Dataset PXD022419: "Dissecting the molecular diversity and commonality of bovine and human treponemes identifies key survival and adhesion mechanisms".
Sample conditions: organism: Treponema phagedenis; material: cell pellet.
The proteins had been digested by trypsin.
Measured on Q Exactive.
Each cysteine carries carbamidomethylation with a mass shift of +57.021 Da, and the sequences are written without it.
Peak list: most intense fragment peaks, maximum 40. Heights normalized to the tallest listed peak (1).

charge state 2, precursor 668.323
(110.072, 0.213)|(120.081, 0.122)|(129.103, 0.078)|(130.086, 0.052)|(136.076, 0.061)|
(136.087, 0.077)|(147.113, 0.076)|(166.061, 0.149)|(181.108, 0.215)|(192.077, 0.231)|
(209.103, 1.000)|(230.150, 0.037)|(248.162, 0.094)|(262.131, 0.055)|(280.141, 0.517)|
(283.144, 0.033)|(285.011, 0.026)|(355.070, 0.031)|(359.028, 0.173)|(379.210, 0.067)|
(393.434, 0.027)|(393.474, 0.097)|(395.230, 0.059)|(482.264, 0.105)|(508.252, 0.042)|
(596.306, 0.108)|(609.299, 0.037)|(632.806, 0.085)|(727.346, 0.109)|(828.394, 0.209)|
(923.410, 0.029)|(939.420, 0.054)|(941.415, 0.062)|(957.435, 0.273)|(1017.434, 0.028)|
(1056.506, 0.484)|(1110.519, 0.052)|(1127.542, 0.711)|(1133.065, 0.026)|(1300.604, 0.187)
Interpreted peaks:
147.113,y1
248.162,y2
395.230,y3
482.264,y4
596.306,y5
727.346,y6
828.394,y7
957.435,y8
1056.506,y9
1127.542,y10
632.806,y11^2
209.103,b2
280.141,b3
379.210,b4
508.252,b5
609.299,b6
941.415,b9
129.103,y1-H2O
130.086,y1-NH3
230.150,y2-H2O
939.420,y8-H2O
1110.519,y10-NH3
262.131,b3-H2O
923.410,b9-H2O
181.108,a2
110.072,imm. H
120.081,imm. F
First choice: AHAVETMNSFTK
Conf.: 0.99
Runners-up: none
PTMs: none
Chemical formula: C57H90N16O19S
Share of listed intensity explained: 81%
Bond coverage: 11 of 11
Order not fixed by the main ion series: none